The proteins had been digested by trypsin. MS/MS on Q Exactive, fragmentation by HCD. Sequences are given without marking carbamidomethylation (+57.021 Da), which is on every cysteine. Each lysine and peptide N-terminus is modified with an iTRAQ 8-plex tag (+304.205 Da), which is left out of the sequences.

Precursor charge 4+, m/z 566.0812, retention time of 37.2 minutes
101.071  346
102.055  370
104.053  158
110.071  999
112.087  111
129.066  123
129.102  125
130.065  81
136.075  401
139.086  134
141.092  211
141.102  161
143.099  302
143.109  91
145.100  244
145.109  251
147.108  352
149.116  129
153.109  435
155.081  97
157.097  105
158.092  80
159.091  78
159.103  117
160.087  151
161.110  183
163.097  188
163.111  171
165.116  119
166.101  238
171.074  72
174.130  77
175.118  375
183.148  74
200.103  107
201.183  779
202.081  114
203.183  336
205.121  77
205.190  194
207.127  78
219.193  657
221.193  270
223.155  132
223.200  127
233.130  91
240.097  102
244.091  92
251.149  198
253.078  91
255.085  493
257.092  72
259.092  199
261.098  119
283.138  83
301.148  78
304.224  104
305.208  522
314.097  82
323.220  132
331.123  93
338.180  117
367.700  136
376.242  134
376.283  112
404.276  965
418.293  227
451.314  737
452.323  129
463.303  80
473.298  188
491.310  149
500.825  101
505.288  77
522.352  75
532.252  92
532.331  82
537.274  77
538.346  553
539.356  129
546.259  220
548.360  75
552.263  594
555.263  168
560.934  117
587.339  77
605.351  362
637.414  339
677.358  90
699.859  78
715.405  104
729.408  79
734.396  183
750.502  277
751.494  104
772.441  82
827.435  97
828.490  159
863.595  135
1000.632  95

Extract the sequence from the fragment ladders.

The precursor is at m/z 566.0812, its charge is 4+, and its neutral mass is 2260.296 Da.

Take water plus a proton (19.018) as the start and read the y series from the C-terminus:
y1 451.314: +432.296 = K(+304.21)
y2 538.346: +87.032 = S
y3 637.414: +99.068 = V
y4 750.502: +113.088 = L/I
y5 863.595: +113.093 = L/I
Whole peptide (MH+) minus the last y ion: 1397.71 = a gap, left open

b fragments, read from the N-terminus, starting with one proton (1.007):
b1 404.276: +403.269 = V with the terminal +304.21
b2 491.310: +87.034 = S
b3 605.351: +114.041 = N
b4 734.396: +129.045 = E

Joining the ladders at b 734.396 and y 863.595: 664.32 = a gap, left open

From these steps alone: VSNE<664.32>LLVSK. L = Leu or Ile.

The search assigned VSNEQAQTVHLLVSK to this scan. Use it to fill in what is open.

The gap of 664.32 is QAQTVH, calculated 664.329.
The whole peptide comes to 2260.300 Da, against 2260.296 measured.

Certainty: near certain
Fragment ions: 101.07 (imm. Q) | 102.06 (imm. E) | 110.07 (imm. H) | 283.14 (int. AQT-H2O) | 301.15 (int. AQT) | 305.21 (intact tag) | 331.12 (int. SNE) | 338.18 (int. TVH) | 376.28 (a1) | 404.28 (b1) | 451.31 (y1) | 473.30 (b2-H2O) | 491.31 (b2) | 500.83 (y6 2+) | 538.35 (y2) | 587.34 (b3-H2O) | 605.35 (b3) | 637.41 (y3) | 699.86 (b10 2+) | 734.40 (b4) | 750.50 (y4) | 863.60 (y5) | 1000.63 (y6)